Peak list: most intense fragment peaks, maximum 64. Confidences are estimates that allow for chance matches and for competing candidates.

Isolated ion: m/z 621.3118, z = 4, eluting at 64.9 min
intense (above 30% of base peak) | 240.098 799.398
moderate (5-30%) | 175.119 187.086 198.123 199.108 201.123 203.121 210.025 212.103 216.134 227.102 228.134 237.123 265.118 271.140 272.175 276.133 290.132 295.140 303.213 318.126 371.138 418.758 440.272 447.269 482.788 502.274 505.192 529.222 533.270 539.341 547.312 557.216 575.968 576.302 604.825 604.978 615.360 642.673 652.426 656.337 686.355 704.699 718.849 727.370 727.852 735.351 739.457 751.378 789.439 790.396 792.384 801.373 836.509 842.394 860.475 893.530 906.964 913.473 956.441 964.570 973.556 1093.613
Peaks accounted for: y2 +RK = 303.213, y3 +H = 440.272, y4 +V = 539.341, y5 +I = 652.426, y6 +S = 739.457, y7 +P = 836.509, y7++ = 418.758, y8 +G = 893.530, y8++ = 447.269, y9 +A = 964.570, y9++ = 482.788, y10 +E = 1093.613, y10++ = 547.312, y11++ +D = 604.825, y12++ +Y = 686.355, y14++ +PE = 799.398, y14+++ = 533.270, y15+++ +K = 575.968, y16++ +S = 906.964, y16+++ = 604.978, y17+++ +I = 642.673, y18+++ +W = 704.699, b2 +(pyro)-QQ = 240.098, b3 +M = 371.138, b4 +W = 557.216, y14-H2O++ = 790.396, a2 = 212.103, a4 = 529.222, int. SK-H2O = 198.123, int. PE-CO = 199.108, int. IS = 201.123, int. SK = 216.134, int. PE = 227.102, int. MW-CO = 290.132, int. MW = 318.126, int. PEYD = 505.192, y15+++ isotope = 576.302
Putative peptide: (pyro)-QQMWISKPEYDEAGPSIVHRK [near certain]
Chemical formula: C111H168N30O33S
Precursor mass error: +2.8 ppm
Explained intensity: 71%
Bond coverage: 17 of 20
Observed mass: 2481.218 Da

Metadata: The sample originates from Homo sapiens. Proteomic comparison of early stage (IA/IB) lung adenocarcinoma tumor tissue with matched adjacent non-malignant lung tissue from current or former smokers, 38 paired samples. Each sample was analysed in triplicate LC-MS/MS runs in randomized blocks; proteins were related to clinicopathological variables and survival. Conditions of this sample: material: lung tissue; clinical group: adjacent non-malignant lung tissue; method: nanoLC-MS/MS, Q Exactive Plus, data-dependent, label-free. Ions fragmented via HCD.